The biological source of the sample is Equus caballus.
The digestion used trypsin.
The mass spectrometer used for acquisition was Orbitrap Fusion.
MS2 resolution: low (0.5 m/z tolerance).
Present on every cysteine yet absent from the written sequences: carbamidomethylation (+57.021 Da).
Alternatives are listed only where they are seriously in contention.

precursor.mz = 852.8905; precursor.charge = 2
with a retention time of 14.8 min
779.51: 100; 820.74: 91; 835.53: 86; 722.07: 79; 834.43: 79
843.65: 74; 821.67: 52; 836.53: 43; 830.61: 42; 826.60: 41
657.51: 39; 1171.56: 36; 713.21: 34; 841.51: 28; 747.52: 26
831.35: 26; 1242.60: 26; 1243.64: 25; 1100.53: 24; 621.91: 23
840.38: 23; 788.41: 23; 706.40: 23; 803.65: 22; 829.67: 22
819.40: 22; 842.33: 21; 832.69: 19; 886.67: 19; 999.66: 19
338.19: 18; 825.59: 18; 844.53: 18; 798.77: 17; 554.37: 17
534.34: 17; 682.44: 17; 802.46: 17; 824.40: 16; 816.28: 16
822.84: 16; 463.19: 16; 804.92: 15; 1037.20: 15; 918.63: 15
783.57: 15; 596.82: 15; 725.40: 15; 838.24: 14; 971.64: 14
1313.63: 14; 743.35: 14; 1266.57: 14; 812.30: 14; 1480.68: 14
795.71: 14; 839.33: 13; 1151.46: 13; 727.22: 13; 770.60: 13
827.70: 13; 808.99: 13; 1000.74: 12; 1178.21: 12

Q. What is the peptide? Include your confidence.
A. SHLTDKGM[Oxidation]LTAAAEDE
Assignment confidence: 99%

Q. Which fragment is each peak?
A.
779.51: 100 [b15^2]; 820.74: 91 [n/a]; 835.53: 86 [n/a]; 722.07: 79 [b14^2]; 834.43: 79 [n/a]
843.65: 74 [p-H2O^2]; 821.67: 52 [n/a]; 836.53: 43 [n/a]; 830.61: 42 [n/a]; 826.60: 41 [n/a]
657.51: 39 [b13^2]; 1171.56: 36 [b11]; 713.21: 34 [n/a]; 841.51: 28 [n/a]; 747.52: 26 [n/a]
831.35: 26 [n/a]; 1242.60: 26 [b12]; 1243.64: 25 [b12 iso1]; 1100.53: 24 [b10]; 621.91: 23 [n/a]
840.38: 23 [n/a]; 788.41: 23 [n/a]; 706.40: 23 [y7]; 803.65: 22 [n/a]; 829.67: 22 [n/a]
819.40: 22 [y8]; 842.33: 21 [n/a]; 832.69: 19 [n/a]; 886.67: 19 [n/a]; 999.66: 19 [b9]
338.19: 18 [b3]; 825.59: 18 [n/a]; 844.53: 18 [n/a]; 798.77: 17 [n/a]; 554.37: 17 [b5]
534.34: 17 [y5]; 682.44: 17 [b6]; 802.46: 17 [n/a]; 824.40: 16 [n/a]; 816.28: 16 [n/a]
822.84: 16 [n/a]; 463.19: 16 [y4]; 804.92: 15 [n/a]; 1037.20: 15 [n/a]; 918.63: 15 [n/a]
783.57: 15 [n/a]; 596.82: 15 [n/a]; 725.40: 15 [n/a]; 838.24: 14 [n/a]; 971.64: 14 [n/a]
1313.63: 14 [b13]; 743.35: 14 [n/a]; 1266.57: 14 [y12]; 812.30: 14 [n/a]; 1480.68: 14 [y14]
795.71: 14 [n/a]; 839.33: 13 [n/a]; 1151.46: 13 [y11]; 727.22: 13 [n/a]; 770.60: 13 [n/a]
827.70: 13 [n/a]; 808.99: 13 [n/a]; 1000.74: 12 [b9 iso1]; 1178.21: 12 [n/a]

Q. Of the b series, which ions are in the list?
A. b3, b5, b6, b9, b10, b11, b12, b13, b14 and b15.

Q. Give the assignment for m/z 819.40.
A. Identity of m/z 819.40: y8 - the last 8 residues (LTAAAEDE), charge 1+.